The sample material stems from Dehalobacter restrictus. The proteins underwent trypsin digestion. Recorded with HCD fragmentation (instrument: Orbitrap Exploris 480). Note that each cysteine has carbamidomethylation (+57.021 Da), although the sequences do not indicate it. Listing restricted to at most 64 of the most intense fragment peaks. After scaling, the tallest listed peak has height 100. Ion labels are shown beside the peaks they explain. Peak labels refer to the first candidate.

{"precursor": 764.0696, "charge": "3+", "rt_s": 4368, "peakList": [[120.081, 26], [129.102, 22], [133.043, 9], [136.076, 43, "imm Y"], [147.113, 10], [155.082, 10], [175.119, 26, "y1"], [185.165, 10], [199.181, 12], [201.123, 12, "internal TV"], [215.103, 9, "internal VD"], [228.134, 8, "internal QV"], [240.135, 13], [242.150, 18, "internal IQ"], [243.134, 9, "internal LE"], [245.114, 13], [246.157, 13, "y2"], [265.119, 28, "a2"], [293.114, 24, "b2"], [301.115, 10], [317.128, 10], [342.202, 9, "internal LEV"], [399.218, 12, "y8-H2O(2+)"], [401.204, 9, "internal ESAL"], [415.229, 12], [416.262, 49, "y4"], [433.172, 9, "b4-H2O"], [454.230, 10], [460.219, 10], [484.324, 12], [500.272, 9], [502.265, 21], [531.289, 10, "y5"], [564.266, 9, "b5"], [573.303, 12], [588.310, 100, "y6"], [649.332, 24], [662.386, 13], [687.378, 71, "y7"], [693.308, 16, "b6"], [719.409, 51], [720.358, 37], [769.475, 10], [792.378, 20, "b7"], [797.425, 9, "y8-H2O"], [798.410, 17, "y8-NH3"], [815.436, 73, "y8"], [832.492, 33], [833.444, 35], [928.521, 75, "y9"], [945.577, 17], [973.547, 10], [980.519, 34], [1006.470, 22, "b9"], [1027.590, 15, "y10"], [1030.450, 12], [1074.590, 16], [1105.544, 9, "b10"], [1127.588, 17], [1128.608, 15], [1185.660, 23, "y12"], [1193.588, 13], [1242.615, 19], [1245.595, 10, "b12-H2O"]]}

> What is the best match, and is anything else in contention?
YESALEVVDVGTVIQVGDGIAR, near certain, 99%

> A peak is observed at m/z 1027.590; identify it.
m/z 1027.590 corresponds to y10, i.e. the last 10 residues (VIQVGDGIAR), charge 1+.